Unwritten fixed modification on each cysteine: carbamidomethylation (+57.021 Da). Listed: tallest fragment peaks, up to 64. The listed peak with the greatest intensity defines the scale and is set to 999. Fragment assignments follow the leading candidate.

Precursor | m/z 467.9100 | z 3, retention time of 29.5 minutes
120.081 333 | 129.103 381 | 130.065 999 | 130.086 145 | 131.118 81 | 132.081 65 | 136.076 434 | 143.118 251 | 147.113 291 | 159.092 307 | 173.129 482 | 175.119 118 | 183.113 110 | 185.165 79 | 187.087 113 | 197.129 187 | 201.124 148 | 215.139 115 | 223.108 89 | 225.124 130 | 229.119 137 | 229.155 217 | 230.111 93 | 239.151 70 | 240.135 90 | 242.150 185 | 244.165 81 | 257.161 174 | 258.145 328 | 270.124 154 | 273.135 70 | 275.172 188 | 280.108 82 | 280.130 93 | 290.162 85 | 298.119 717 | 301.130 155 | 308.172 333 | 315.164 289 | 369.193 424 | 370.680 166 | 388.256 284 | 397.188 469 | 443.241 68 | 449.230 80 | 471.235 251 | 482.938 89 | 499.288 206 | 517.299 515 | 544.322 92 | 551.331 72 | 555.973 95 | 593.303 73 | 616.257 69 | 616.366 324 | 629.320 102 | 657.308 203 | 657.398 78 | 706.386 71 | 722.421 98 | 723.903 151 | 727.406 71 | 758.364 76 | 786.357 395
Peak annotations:
ion	m/z
y1	147.113
y2	275.172
y3	388.256
y4	517.299
y5	616.366
b3	308.172
b4	471.235
b5	657.308
b6	786.357
y1-H2O	129.103
y1-NH3	130.086
y2-H2O	257.161
y2-NH3	258.145
y4-H2O	499.288
y6-H2O	727.406
b3-H2O	290.162
a2	143.118
a4	443.241
a5	629.320
a6	758.364
imm. Y	136.076
imm. W	159.092
Best match: GIHYWEVELQK (99%)
Modified residues: none; Taxon: Homo sapiens; Measured neutral mass: 1400.708 Da

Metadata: The specimen is from Homo sapiens. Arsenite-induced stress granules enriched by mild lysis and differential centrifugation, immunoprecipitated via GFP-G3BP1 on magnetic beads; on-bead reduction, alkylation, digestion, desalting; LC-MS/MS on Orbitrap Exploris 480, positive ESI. The sample: material: stress granule immunoprecipitate; genotype: FUS P525L; treatment: anti-GFP pull-down (GFP-G3BP1); stress: sodium arsenite 0.5 mM. The digesting enzyme was trypsin. Precursors were fragmented using HCD; instrument: Orbitrap Exploris 480.